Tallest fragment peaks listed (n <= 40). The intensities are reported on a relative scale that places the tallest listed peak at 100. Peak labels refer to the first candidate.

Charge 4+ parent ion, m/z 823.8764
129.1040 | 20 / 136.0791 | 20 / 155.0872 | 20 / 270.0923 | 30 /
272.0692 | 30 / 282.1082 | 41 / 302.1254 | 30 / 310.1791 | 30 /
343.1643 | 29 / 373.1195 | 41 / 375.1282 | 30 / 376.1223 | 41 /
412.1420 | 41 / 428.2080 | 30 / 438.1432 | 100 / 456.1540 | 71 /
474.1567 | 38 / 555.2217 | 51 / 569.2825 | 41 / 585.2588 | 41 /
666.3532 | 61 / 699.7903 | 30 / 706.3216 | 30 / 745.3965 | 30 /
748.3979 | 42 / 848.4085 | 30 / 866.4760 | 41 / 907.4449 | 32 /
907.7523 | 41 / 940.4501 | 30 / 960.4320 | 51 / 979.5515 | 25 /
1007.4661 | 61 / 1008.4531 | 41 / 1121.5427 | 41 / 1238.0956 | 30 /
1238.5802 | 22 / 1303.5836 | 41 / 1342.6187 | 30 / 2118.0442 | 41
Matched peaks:
456.15	b4-H2O+
1007.47	y7+
555.22	b5-H2O+
960.43	y15++
373.12	b3+
376.12	int MED
569.28	y4+
1303.58	y21++
2118.04	y17+
474.16	b4+
272.07	b2+
310.18	y2+
940.45	y23+++
1238.10	y20++
129.10	y1-H2O+
136.08	immonium Y
Potential peptides:
1. [Gln->pyro-Glu]-QC[Carbamidomethyl]TTVNMEDLVVAHHEMGHIQYFMQYK (strong, 90%)
Molecular formula: C144H214N38O43S4
Theoretical neutral mass: 3291.4610 Da
Share of listed intensity explained: 42%
Order taken from the database: Q1-C2, V5-N6, E8-L10, A13-I20, Q21-F23, M24-Q25, Y26-K27

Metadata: The sample under study is from Sus scrofa domesticus. Recorded for this sample: material: spermatozoa. The enzyme used for digestion was trypsin. What were the spectra measured on? TripleTOF 5600.